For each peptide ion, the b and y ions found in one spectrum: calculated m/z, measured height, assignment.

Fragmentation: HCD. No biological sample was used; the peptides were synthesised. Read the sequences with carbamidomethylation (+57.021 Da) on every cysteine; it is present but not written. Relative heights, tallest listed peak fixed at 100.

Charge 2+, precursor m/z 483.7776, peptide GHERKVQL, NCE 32
132.102: 11 <y1>,
195.088: 100 <b2>,
260.160: 18 <y2>,
304.667: 18 <b5²⁺>,
324.130: 18 <b3>,
354.201: 39 <b6²⁺>,
418.230: 65 <b7²⁺>,
455.267: 25 <y7²⁺>,
480.231: 17 <b4>,
608.326: 50 <b5>,
643.425: 33 <y5>,
707.395: 58 <b6>,
772.468: 79 <y6>,
835.453: 17 <b7>

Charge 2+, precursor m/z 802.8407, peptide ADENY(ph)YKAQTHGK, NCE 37
147.113: 8 <y1>,
187.071: 50 <b2>,
204.134: 61 <y2>,
316.114: 21 <b3>,
341.193: 77 <y3>,
385.219: 3 <y7²⁺>,
430.157: 19 <b4>,
442.241: 45 <y4>,
466.751: 4 <y8²⁺>,
570.299: 21 <y5>,
588.266: 13 <y9²⁺>,
641.337: 100 <y6>,
645.287: 12 <y10²⁺>,
673.187: 47 <b5>,
709.809: 7 <y11²⁺>,
767.322: 7 <y12²⁺>,
769.432: 55 <y7>,
836.250: 7 <b6>,
932.495: 61 <y8>,
964.345: 4 <b7>,
1035.382: 8 <b8>,
1163.441: 5 <b9>,
1175.525: 16 <y9>,
1289.567: 8 <y10>,
1401.547: 4 <b11>

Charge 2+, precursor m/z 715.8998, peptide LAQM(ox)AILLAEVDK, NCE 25
147.113: 8 <y1>,
185.128: 22 <b2>,
262.140: 23 <y2>,
313.187: 37 <b3>,
361.208: 18 <y3>,
460.222: 28 <b4>,
490.251: 28 <y4>,
531.260: 36 <b5>,
559.810: 5 <y10²⁺>,
561.288: 56 <y5>,
623.839: 100 <y11²⁺>,
644.344: 29 <b6>,
659.358: 26 <y12²⁺>,
674.372: 55 <y6>,
757.428: 20 <b7>,
787.456: 86 <y7>,
870.512: 11 <b8>,
900.540: 46 <y8>,
941.549: 7 <b9>,
971.577: 53 <y9>,
1070.591: 4 <b10>,
1118.613: 41 <y10>,
1169.660: 2 <b11>,
1246.671: 8 <y11>,
1317.708: 3 <y12>

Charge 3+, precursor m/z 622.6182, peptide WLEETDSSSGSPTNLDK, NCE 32
147.113: 18 <y1>,
262.140: 17 <y2>,
300.171: 20 <b2>,
344.187: 43 <y6²⁺>,
375.224: 9 <y3>,
387.703: 3 <y7²⁺>,
429.213: 9 <b3>,
489.267: 14 <y4>,
558.256: 5 <b4>,
590.314: 18 <y5>,
687.367: 100 <y6>,
774.399: 21 <y7>,
831.421: 37 <y8>,
861.362: 2 <b7>,
918.453: 19 <y9>,
1005.485: 6 <y10>,
1092.517: 4 <y11>